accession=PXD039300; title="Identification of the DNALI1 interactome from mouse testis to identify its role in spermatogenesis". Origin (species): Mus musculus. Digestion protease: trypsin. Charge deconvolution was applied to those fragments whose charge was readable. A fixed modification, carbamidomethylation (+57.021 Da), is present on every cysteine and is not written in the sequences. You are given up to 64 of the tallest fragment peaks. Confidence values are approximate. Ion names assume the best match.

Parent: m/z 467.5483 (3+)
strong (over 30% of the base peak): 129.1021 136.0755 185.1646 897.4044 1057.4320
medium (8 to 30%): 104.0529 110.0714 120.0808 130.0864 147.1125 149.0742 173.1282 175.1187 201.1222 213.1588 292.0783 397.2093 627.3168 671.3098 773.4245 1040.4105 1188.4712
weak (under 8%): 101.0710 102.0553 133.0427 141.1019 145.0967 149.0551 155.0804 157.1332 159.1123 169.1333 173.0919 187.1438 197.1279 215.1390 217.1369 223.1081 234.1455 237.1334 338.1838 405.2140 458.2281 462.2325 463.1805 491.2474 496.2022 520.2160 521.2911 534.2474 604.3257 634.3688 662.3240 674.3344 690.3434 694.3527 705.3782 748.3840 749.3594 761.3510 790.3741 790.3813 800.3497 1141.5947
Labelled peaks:
175.1187 y1
405.2140 y3
534.2474 y4
671.3098 y5
800.3497 y6
897.4044 y7
1057.4320 y8
1188.4712 y9
213.1588 b2
1040.4105 y8-NH3
520.2160 y8-H2O++
185.1646 a2
292.0783 internal MC
102.0553 imm(E)
104.0529 imm(M)
110.0714 imm(H)
133.0427 imm(C(cam))
Rank 1: VLMCPEHETER, probability 99%
Mods: only the fixed ones; Precursor mass error: +0.5 ppm; Share of listed intensity explained: 44%; From protein: E3 ubiquitin-protein ligase Trim36 (Trim36, Q80WG7); Species: Mus musculus; Observed mass: 1399.623 Da